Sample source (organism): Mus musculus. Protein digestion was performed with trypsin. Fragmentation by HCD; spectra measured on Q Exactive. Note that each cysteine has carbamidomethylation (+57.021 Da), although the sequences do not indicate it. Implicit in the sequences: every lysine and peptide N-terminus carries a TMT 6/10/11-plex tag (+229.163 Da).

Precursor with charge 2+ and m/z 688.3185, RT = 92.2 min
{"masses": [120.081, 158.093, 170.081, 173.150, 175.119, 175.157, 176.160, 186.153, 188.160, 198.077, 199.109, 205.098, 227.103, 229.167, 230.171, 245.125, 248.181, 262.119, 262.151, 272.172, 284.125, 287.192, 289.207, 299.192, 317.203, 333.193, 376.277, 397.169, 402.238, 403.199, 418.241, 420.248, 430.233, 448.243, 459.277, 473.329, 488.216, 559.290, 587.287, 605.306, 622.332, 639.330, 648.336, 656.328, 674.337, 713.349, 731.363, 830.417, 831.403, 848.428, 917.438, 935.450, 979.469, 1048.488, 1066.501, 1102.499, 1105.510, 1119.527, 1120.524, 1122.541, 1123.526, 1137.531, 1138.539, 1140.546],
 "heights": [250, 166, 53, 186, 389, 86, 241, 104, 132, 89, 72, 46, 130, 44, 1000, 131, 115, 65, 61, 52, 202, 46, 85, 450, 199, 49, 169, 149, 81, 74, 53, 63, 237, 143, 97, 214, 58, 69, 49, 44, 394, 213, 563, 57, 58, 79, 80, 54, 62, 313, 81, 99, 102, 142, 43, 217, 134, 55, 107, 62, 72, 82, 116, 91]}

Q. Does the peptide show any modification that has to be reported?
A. Yes, the peptide has phosphorylation on S1.

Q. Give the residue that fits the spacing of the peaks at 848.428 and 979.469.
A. Here the gap is 131.041, a match for methionine (M) with its residue mass of 131.040.

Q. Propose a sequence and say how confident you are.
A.
- S[Phospho]MPEGFGVSR | almost certain

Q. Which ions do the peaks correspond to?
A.
| m/z | ion |
|---|---|
| 230.17 | tag ion |
| 622.33 | y6 |
| 175.12 | y1 |
| 848.43 | y8 |
| 120.08 | Imm-F |
| 430.23 | b2-H3PO4 |
| 639.33 | prec-H3PO4++ |
| 284.13 | PEG internal |
| 158.09 | y1-NH3 |
| 397.17 | b1 |
| 245.13 | y2-NH3 |
| 979.47 | y9 |
| 917.44 | b7-H3PO4 |
| 713.35 | b5-H3PO4 |
| 262.12 | GFG internal |
| 831.40 | y8-NH3 |
| 262.15 | y2 |
| 488.22 | PEGFG internal |
| 656.33 | b4-H3PO4 |
| 830.42 | y8-H2O |
| 418.24 | y4 |
| 587.29 | PEGFGV internal |
| 605.31 | y6-NH3 |

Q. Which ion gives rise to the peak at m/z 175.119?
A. The peak at m/z 175.119 belongs to y1, i.e. the last residue (R), charge 1+.

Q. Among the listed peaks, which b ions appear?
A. b1.

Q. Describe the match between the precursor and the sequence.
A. From the calculated m/z, 688.3176, an error of +1.3 ppm follows.